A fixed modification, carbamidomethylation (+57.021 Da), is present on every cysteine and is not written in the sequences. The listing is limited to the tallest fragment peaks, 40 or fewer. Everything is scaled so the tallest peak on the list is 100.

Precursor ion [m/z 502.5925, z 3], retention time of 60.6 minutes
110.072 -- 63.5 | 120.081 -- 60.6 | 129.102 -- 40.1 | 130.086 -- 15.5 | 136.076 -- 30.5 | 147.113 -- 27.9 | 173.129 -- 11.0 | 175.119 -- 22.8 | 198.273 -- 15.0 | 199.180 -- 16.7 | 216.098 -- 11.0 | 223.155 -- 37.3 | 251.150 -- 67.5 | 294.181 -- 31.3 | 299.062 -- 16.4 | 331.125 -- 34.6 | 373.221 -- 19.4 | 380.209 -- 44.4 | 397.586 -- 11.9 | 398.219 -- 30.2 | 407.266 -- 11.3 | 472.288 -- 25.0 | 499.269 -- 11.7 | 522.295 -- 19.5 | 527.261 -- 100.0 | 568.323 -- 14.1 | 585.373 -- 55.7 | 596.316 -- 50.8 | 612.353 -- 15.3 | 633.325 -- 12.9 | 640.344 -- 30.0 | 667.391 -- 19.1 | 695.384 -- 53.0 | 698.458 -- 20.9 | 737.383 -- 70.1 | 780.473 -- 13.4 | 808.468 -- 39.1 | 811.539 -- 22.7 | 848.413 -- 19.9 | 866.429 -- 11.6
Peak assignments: {"147.113": "y(1) +K", "294.181": "y(2) +F", "407.266": "y(3) +L", "522.295": "y(4) +D", "737.383": "y(6) +SQ", "866.429": "y(7) +E", "251.150": "b(2) +HL", "398.219": "b(3) +F", "527.261": "b(4) +E", "640.344": "b(5) +L", "129.102": "y(1)-H2O", "130.086": "y(1)-NH3", "633.325": "y(5)-NH3", "848.413": "y(7)-H2O", "380.209": "b(3)-H2O", "223.155": "a(2)", "499.269": "a(4)", "612.353": "a(5)", "216.098": "internal-SQ", "331.125": "internal-SQD", "110.072": "imm H", "120.081": "imm F"}
Likeliest peptide: HLFELESQDLFK - 99%
Modified residues: none; Molecular formula: C70H104N16O21; Theoretical neutral mass: 1504.7562 Da; Bonds covered: 9 of 11; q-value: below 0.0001; Protein's organism: Schistosoma mansoni; Neutral mass: 1504.756 Da

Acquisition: The sample was sourced from Schistosoma mansoni. Conditions of this sample: material: esophageal fragment; time: adult, 45 days after mouse infection. The digest was prepared with trypsin.